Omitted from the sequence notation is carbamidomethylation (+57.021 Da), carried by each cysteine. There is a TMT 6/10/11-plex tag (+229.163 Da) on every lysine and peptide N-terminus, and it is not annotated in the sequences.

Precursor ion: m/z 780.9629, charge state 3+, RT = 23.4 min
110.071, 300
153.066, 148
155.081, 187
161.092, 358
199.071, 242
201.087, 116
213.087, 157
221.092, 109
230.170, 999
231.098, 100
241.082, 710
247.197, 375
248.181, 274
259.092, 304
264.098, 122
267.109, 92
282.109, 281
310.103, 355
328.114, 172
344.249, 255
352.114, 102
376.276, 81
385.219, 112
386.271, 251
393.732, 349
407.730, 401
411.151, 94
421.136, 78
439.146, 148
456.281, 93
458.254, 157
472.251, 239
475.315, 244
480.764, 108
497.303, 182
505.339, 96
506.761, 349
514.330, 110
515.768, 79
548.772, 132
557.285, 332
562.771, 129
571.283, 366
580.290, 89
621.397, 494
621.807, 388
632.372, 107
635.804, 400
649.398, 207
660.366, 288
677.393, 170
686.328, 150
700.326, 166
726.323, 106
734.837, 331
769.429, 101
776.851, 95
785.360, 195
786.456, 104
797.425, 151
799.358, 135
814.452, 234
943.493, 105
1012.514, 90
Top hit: RQYHES(+79.97)EEES(+79.97)EEEEAA
Est. probability: 99%
Modifications: phosphorylation on S6 and phosphorylation on S10
Precursor mass error: -0.1 ppm
Matched intensity: 39%
Backbone bonds with an ion: 6 of 15
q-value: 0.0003
From protein: Probable RNA-binding protein EIF1AD (EIF1AD, Q8N9N8)
Protein positions: 150-165
Species: Homo sapiens
Stretches of unproven order: S6-E14
Interpreted peaks: imm. H = 110.071 | y2 = 161.092 | cleaved tag = 230.170 | b1 = 386.271 | b4 2+ = 407.730 | b5 2+ = 472.251 | b2-NH3 = 497.303 | b6-H3PO4 2+ = 506.761 | b2 = 514.330 | b7-H3PO4 2+ = 571.283 | b8-H3PO4 2+ = 635.804 | a3 = 649.398 | b3-NH3 = 660.366 | b3 = 677.393 | b9-H3PO4 2+ = 700.326 | a4 = 786.456 | b4-NH3 = 797.425 | b4 = 814.452 | b5 = 943.493 | b6-H3PO4 = 1012.514

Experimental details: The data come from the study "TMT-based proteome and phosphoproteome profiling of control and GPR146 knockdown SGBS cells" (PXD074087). Source organism: Homo sapiens. Digest: trypsin. The measurements used Orbitrap Fusion Lumos as the mass spectrometer and HCD for fragmentation.